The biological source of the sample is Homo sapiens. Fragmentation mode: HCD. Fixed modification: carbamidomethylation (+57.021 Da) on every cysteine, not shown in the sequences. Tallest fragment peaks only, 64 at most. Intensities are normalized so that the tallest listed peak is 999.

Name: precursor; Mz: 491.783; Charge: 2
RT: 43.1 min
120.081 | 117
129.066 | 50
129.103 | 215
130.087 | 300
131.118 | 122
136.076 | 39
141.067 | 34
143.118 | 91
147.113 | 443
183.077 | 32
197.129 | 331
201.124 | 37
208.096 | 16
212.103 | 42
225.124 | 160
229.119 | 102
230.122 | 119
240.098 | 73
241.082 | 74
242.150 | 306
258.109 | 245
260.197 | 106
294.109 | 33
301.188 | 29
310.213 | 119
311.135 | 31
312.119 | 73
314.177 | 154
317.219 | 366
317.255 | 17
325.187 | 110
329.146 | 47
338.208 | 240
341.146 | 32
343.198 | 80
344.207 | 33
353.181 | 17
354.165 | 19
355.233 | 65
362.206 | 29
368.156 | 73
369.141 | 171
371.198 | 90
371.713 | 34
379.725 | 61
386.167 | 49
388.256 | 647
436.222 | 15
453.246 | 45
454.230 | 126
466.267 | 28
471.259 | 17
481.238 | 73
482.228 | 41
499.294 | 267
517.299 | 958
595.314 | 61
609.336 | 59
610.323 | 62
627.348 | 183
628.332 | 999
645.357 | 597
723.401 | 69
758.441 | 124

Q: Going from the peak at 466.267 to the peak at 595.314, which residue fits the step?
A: The observed gap, 129.047, agrees with the residue mass of glutamate (E), 129.043.

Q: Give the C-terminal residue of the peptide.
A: It is lysine (K).

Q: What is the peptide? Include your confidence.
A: [-17.0265]-QLLQEAGIK
ID confidence: confident
Lower-ranked matches: none

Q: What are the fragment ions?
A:
147.113: y1 +K
260.197: y2 +I
317.219: y3 +G
388.256: y4 +A
517.299: y5 +E
645.357: y6 +Q
758.441: y7 +L
379.725: y7++
225.124: b2 +[-17.0265]-QL
338.208: b3 +L
466.267: b4 +Q
595.314: b5 +E
129.103: y1-H2O
130.087: y1-NH3
627.348: y6-H2O
628.332: y6-NH3
314.177: y6-H2O++
208.096: b2-NH3
197.129: a2
310.213: a3
129.066: internal AG
240.098: internal QE-H2O
242.150: internal LQ
258.109: internal QE
311.135: internal QEA-H2O
329.146: internal QEA
355.233: internal LLQ
386.167: internal QEAG